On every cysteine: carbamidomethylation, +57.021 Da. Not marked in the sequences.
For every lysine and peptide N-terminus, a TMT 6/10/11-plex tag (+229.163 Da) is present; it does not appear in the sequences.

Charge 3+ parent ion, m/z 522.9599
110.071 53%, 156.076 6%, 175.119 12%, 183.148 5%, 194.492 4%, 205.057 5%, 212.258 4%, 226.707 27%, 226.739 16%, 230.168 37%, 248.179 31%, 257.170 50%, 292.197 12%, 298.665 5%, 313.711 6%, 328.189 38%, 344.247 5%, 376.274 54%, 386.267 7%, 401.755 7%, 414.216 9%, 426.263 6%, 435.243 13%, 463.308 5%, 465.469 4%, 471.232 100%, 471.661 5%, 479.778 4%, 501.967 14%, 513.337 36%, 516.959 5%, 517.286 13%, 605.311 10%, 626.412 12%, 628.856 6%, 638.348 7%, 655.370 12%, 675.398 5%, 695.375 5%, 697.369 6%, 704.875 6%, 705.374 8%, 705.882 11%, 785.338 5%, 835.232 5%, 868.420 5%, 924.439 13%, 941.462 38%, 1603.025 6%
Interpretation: RGPDGNDIHK
Match confidence: firm
Error: -6.4 ppm; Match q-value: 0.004; Source protein: AMP deaminase (AMPD, O80452); Taxon: Arabidopsis thaliana; Order not shown by the fragments: G2-D4, G5-D7
Peak identities: 471.232 b7^2+ | 376.274 y1 | 110.071 imm. H | 257.170 y2^2+ | 328.189 b4^2+ | 941.462 b7 | 230.168 whole tag | 513.337 y2 | 924.439 b7-NH3 | 517.286 parent-NH3^3+ | 655.370 b4 | 626.412 y3 | 638.348 b4-NH3 | 386.267 b1 | 313.711 y3^2+ | 426.263 b2-NH3 | 516.959 parent-H2O^3+

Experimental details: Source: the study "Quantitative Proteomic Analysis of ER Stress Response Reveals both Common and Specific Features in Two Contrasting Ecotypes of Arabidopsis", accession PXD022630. The biological material was derived from Arabidopsis thaliana. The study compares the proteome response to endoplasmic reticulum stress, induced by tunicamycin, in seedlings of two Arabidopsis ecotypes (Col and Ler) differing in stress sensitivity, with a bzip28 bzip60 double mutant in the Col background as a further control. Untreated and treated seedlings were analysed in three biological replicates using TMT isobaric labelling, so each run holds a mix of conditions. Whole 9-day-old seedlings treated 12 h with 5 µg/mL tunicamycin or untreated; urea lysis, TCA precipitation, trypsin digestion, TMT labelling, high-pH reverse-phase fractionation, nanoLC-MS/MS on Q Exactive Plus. Recorded for this sample: material: whole seedlings. The proteins were cleaved with trypsin. The experiment used HCD for fragmentation.